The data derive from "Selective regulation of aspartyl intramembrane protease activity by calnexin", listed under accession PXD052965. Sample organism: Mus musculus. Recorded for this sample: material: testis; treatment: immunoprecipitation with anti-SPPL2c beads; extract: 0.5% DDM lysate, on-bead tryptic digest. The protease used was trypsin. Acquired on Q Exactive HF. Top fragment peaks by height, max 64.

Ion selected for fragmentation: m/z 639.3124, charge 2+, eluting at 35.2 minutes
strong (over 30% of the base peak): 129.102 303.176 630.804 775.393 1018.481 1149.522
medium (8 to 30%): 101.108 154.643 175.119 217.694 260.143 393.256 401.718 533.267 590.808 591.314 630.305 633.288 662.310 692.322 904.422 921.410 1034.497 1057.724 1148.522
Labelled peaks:
| m/z | ion |
|---|---|
| 175.119 | y1 |
| 303.176 | y2 |
| 533.267 | y4 |
| 662.310 | y5 |
| 775.393 | y6 |
| 1018.481 | y8 |
| 1149.522 | y9 |
| 260.143 | b2 |
| 101.108 | a1 |
| 630.305 | precursor-H2O^2 |
| 630.804 | precursor-NH3^2 |
First choice: KMNELETEQR
Certainty: 0.99
Elemental formula: C51H88N16O20S
Intensity explained: 53%
Cleavages seen: 7 of 9
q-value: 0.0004
Source protein: Protein Hook homolog 1 (Hook1, Q8BIL5)
Residues: 502-511
Order taken from the database: N3-E4, T7-E8